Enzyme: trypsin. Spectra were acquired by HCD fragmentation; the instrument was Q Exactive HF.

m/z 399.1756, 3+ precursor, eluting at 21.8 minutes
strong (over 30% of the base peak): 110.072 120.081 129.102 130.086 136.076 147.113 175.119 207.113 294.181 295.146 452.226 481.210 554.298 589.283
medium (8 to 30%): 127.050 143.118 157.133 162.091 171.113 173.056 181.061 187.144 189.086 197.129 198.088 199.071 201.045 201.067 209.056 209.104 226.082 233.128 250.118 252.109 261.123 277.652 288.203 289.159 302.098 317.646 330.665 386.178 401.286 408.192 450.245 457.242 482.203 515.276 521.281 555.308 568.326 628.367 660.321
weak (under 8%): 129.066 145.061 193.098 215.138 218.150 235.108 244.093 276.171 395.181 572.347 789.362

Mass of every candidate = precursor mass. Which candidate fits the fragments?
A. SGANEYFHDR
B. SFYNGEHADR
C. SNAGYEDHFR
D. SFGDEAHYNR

Result: D, SFGDEAHYNR.

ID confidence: very high
Explained peaks: H immonium (110.072) | F immonium (120.081) | Y immonium (136.076) | y1 (175.119) | a2 (207.113) | b2 (235.108) | y2 (289.159) | y4 2+ (295.146) | GDE internal (302.098) | y5 2+ (330.665) | y6-H2O 2+ (386.178) | y6 2+ (395.181) | y3 (452.226) | y8 2+ (481.210) | y4 (589.283) | y5 (660.321) | y6 (789.362)